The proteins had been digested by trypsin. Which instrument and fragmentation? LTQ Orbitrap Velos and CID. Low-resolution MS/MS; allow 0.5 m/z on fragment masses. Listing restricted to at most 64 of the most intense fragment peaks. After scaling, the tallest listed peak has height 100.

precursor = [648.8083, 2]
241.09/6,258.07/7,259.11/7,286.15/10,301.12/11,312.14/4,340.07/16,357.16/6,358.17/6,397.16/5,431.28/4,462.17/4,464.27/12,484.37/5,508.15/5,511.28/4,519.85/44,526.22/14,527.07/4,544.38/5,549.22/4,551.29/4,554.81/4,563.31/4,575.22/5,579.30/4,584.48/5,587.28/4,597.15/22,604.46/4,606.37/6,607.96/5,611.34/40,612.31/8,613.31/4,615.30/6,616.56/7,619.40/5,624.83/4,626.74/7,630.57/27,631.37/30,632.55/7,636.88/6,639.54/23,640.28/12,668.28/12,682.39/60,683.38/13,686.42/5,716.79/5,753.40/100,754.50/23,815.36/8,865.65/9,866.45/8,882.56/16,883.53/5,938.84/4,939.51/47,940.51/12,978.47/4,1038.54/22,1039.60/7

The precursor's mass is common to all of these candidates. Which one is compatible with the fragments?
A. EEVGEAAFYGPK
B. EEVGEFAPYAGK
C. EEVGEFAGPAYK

The answer is EEVGEAAFYGPK, option A. Counting the matched b and y ions gives 15 for A, 10 for B and 10 for C.

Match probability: 0.99
Fragment matches: y3 (301.12), y4 (464.27), y5 (611.34), y6 (682.39), y7 (753.40), y8 (882.56), y9 (939.51), y10 (1038.54), y10++ (519.85), b2 (259.11), b3 (358.17), b5 (544.38), b6 (615.30), b7 (686.42), b2-H2O (241.09), b3-H2O (340.07), b4-H2O (397.16), b5-H2O (526.22), b7-H2O (668.28), b8-H2O (815.36), b9-H2O (978.47), a6 (587.28), b5-H2O M+1 (527.07), y5 M+1 (612.31), y6 M+1 (683.38), y7 M+1 (754.50), y8 M+1 (883.53), y9 M+1 (940.51), y10 M+1 (1039.60)